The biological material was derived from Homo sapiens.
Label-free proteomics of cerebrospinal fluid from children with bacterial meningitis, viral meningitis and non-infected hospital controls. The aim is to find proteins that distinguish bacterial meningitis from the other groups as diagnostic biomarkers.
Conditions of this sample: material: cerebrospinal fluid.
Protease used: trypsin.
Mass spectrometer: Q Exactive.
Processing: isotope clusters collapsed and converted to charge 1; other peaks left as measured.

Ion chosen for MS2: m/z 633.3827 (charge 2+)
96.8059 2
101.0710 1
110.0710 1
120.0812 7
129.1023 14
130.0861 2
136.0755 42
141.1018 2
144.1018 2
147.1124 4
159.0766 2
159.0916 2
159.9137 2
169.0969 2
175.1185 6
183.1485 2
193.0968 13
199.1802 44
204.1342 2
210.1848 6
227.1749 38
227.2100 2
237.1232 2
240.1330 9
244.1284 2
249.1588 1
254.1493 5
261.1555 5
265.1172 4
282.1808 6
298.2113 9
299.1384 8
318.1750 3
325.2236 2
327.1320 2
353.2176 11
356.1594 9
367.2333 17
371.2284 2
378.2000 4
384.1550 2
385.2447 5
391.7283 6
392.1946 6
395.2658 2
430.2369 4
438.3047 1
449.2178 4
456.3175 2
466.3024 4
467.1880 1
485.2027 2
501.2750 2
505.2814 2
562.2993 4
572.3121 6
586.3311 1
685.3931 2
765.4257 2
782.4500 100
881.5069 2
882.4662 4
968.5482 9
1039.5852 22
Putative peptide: IIASVPLAASPAR (near certain)
Monoisotopic mass: 1264.7503 Da
Bonds covered: 9 of 12
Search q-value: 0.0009
Observed mass: 1264.751 Da
Order not shown by the fragments: S10-A12
What each peak is:
96.8059 2 unknown
101.0710 1 unknown
110.0710 1 unknown
120.0812 7 unknown
129.1023 14 unknown
130.0861 2 unknown
136.0755 42 unknown
141.1018 2 internal PA-CO
144.1018 2 unknown
147.1124 4 unknown
159.0766 2 internal AS
159.0916 2 unknown
159.9137 2 unknown
169.0969 2 internal PA
175.1185 6 y1
183.1485 2 unknown
193.0968 13 unknown
199.1802 44 a2
204.1342 2 unknown
210.1848 6 unknown
227.1749 38 b2
227.2100 2 unknown
237.1232 2 unknown
240.1330 9 unknown
244.1284 2 unknown
249.1588 1 unknown
254.1493 5 unknown
261.1555 5 unknown
265.1172 4 unknown
282.1808 6 internal PLA
298.2113 9 b3
299.1384 8 unknown
318.1750 3 unknown
325.2236 2 unknown
327.1320 2 unknown
353.2176 11 internal PLAA
356.1594 9 unknown
367.2333 17 b4-H2O
371.2284 2 internal IASV
378.2000 4 unknown
384.1550 2 unknown
385.2447 5 b4
391.7283 6 y8++
392.1946 6 unknown
395.2658 2 unknown
430.2369 4 y4
438.3047 1 unknown
449.2178 4 unknown
456.3175 2 unknown
466.3024 4 b5-H2O
467.1880 1 unknown
485.2027 2 unknown
501.2750 2 y5
505.2814 2 unknown
562.2993 4 unknown
572.3121 6 y6
586.3311 1 unknown
685.3931 2 y7
765.4257 2 y8-NH3
782.4500 100 y8
881.5069 2 y9
882.4662 4 unknown
968.5482 9 y10
1039.5852 22 y11